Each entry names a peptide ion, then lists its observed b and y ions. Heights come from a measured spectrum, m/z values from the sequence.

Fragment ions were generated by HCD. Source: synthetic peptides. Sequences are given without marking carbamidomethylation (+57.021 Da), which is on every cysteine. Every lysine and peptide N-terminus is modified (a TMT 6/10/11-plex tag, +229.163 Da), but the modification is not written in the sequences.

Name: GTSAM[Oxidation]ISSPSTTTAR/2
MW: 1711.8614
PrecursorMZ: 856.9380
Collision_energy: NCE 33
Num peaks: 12
175.119 999 y1
287.192 500 b1
388.239 749 b2
475.271 500 b3
546.308 749 b4
693.344 500 b5
733.384 749 y7
806.428 500 b6
820.416 500 y8
907.448 999 y9
980.492 500 b8
1020.532 500 y10

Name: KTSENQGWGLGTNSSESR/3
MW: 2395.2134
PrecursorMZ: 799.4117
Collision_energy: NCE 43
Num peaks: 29
175.119 659 y1
262.151 999 y2
294.218 140 b1++
344.742 150 b2++
388.258 200 b3++
391.194 80 y3
452.779 490 b4++
478.226 190 y4
509.800 839 b5++
565.258 290 y5
573.830 659 b6++
587.428 370 b1
602.340 859 b7++
679.301 240 y6
688.476 100 b2
695.380 120 b8++
723.891 340 b9++
775.508 70 b3
780.348 150 y7
808.943 50 b11++
837.370 689 y8
904.550 120 b4
950.454 170 y9
1007.475 639 y10
1018.593 250 b5
1146.652 100 b6
1193.555 130 y11
1203.673 160 b7
1250.576 220 y12

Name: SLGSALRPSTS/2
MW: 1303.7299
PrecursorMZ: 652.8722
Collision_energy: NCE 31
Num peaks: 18
207.098 50 y2
294.130 20 y3
317.202 260 b1
391.182 330 y4
430.286 140 b2
457.785 999 b7++
487.308 60 b3
547.283 30 y5
549.827 60 b9++
574.340 60 b4
600.351 270 b10++
645.377 140 b5
731.405 30 y7
758.461 80 b6
818.437 30 y8
875.458 100 y9
914.562 30 b7
988.542 80 y10